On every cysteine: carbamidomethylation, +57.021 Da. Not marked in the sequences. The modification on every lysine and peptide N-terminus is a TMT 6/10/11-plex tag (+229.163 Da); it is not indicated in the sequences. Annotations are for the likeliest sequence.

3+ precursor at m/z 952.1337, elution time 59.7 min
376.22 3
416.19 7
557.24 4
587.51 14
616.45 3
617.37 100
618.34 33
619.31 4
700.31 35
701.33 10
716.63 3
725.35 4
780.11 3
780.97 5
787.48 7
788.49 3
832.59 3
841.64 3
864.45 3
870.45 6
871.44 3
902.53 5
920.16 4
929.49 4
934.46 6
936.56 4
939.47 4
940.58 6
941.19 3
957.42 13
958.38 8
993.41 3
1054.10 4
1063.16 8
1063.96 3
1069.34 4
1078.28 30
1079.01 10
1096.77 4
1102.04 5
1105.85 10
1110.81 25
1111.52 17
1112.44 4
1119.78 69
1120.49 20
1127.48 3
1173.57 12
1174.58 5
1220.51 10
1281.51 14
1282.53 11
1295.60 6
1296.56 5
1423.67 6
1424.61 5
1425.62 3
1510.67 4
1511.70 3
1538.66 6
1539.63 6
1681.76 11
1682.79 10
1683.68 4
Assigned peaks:
376.22 y1 +K
617.37 y4 +P(+15.99)GA
787.48 y6 +GI
902.53 y7 +D
1173.57 y10 +P(+15.99)GT
587.51 y10++
716.63 y13++ +SGN
864.45 y17++
1078.28 y22++
1220.51 y25++ +P(+15.99)GN
416.19 b2 +GE
700.31 b5 +P(+15.99)GN
870.45 b7 +P(+15.99)G
957.42 b8 +S
1127.48 b10 +P(+15.99)G
1295.60 b12 +PA
1423.67 b14 +GA
1510.67 b15 +S
1681.76 b17 +GN
1063.16 b22++
1119.78 b23++ +I
939.47 b8-H2O
1054.10 b22-H2O++
1110.81 b23-H2O++
618.34 y4 M+1
701.33 b5 M+1
788.49 y6 M+1
871.44 b7 M+1
958.38 b8 M+1
1174.58 y10 M+1
1296.56 b12 M+1
1424.61 b14 M+1
1511.70 b15 M+1
1682.79 b17 M+1
Candidate: GEP(+15.99)GNP(+15.99)GSP(+15.99)GPAGASGNP(+15.99)GTDGIP(+15.99)GAK
How sure: 0.70

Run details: The sample was sourced from Mus musculus. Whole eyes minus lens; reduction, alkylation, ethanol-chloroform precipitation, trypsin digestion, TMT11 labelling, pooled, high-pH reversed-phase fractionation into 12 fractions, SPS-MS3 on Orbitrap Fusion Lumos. Digestion was done with trypsin. Which instrument and fragmentation? Orbitrap Fusion Lumos and CID. Expect fragment mass errors of up to 0.5 m/z.